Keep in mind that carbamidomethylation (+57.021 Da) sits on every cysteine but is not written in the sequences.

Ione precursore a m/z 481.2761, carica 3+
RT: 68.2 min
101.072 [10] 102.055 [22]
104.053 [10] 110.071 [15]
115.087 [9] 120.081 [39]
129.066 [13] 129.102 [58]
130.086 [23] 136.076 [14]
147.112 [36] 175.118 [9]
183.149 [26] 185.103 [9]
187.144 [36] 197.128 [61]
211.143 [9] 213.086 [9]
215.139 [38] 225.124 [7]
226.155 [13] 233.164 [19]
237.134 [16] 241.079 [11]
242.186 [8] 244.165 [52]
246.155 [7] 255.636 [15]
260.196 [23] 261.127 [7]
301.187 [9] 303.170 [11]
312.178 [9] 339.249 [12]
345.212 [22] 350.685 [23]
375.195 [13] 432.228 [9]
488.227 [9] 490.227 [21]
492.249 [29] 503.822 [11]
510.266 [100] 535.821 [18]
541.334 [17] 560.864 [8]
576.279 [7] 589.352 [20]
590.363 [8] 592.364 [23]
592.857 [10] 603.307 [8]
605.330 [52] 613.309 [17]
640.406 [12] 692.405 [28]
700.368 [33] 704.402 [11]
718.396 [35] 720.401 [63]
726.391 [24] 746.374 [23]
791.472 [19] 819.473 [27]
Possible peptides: {"EEIRPLVIM(+15.99)TPK": "almost certain"}
Elemental formula: C64H112N16O19S
Share of listed intensity explained: 46%
Protein: 2-oxoglutarate dehydrogenase E1 component (sucA, A0ABM5LXN8)
Position in protein: 775-786
Interpreted peaks:
101.072 [10][n/a] 102.055 [22][a1]
104.053 [10][Imm-M] 110.071 [15][n/a]
115.087 [9][n/a] 120.081 [39][n/a]
129.066 [13][n/a] 129.102 [58][y1-H2O]
130.086 [23][y1-NH3] 136.076 [14][n/a]
147.112 [36][y1] 175.118 [9][n/a]
183.149 [26][n/a] 185.103 [9][n/a]
187.144 [36][n/a] 197.128 [61][n/a]
211.143 [9][n/a] 213.086 [9][n/a]
215.139 [38][n/a] 225.124 [7][n/a]
226.155 [13][y2-H2O] 233.164 [19][n/a]
237.134 [16][n/a] 241.079 [11][b2-H2O]
242.186 [8][n/a] 244.165 [52][y2]
246.155 [7][n/a] 255.636 [15][b4-H2O^2+]
260.196 [23][n/a] 261.127 [7][n/a]
301.187 [9][n/a] 303.170 [11][y5^2+]
312.178 [9][n/a] 339.249 [12][n/a]
345.212 [22][y3] 350.685 [23][n/a]
375.195 [13][n/a] 432.228 [9][n/a]
488.227 [9][n/a] 490.227 [21][n/a]
492.249 [29][y4] 503.822 [11][y9-CH4SO^2+]
510.266 [100][b4-H2O] 535.821 [18][y9^2+]
541.334 [17][y5-CH4SO] 560.864 [8][n/a]
576.279 [7][n/a] 589.352 [20][n/a]
590.363 [8][n/a] 592.364 [23][y10^2+]
592.857 [10][n/a] 603.307 [8][n/a]
605.330 [52][y5] 613.309 [17][n/a]
640.406 [12][n/a] 692.405 [28][n/a]
700.368 [33][n/a] 704.402 [11][y6]
718.396 [35][n/a] 720.401 [63][b6-H2O]
726.391 [24][n/a] 746.374 [23][n/a]
791.472 [19][n/a] 819.473 [27][b7-H2O]

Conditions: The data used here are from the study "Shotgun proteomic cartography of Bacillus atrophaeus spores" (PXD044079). Species: Bacillus atrophaeus ATCC 9372. The sample: strain: ATCC 9372; material: spores; extract: SDS-PAGE single band, trypsin digest. Enzyme: trypsin. MS used: Q Exactive HF.